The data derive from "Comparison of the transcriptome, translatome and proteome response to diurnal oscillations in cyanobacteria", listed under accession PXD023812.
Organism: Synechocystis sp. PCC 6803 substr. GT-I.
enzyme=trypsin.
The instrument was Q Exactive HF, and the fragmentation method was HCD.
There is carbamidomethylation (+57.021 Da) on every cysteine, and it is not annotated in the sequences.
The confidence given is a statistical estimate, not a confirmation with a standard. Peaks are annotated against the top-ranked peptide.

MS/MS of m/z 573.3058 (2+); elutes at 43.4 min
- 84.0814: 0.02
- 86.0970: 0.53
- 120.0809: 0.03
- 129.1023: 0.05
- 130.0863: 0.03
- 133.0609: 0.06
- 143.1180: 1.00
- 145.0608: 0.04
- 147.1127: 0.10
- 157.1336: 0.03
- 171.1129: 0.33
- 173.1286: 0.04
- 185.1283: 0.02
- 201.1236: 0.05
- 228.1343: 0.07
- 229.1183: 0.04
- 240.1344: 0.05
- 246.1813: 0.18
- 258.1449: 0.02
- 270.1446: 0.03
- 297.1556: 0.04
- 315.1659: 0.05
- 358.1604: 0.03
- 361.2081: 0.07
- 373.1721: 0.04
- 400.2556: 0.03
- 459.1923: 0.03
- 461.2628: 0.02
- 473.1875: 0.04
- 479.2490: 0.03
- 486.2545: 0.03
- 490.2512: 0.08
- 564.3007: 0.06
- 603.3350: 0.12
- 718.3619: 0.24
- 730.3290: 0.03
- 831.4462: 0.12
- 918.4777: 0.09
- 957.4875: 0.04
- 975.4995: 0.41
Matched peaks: 147.1127 (y_1); 246.1813 (y_2); 361.2081 (y_3); 490.2512 (y_4); 603.3350 (y_5); 718.3619 (y_6); 831.4462 (y_7); 918.4777 (y_8); 975.4995 (y_9); 171.1129 (b_2); 228.1343 (b_3); 315.1659 (b_4); 129.1023 (y_1-H2O); 130.0863 (y_1-NH3); 957.4875 (y_9-H2O); 479.2490 (y_9-H2O++); 297.1556 (b_4-H2O); 143.1180 (a_2); 564.3007 (p-H2O++); 145.0608 (int(GS)); 173.1286 (int(SL-CO)); 201.1236 (int(SL)); 229.1183 (int(LD)); 240.1344 (int(LGS-H2O)); 258.1449 (int(LGS)); 358.1604 (int(DIE)); 373.1721 (int(GSLD)); 473.1875 (int(DIED)); 84.0814 (imm K-NH3); 86.0970 (imm L/I)
Sequence: GLGSLDIEDVK
Posterior probability: 99%
PTMs: none
Monoisotopic mass: 1144.5976 Da
Mass error: -0.5 ppm
Matched intensity: 93%
Cleavages seen: 9 of 10
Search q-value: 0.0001
Organism: Synechocystis sp.
Measured neutral mass: 1144.597 Da
Order taken from the database: G1-L2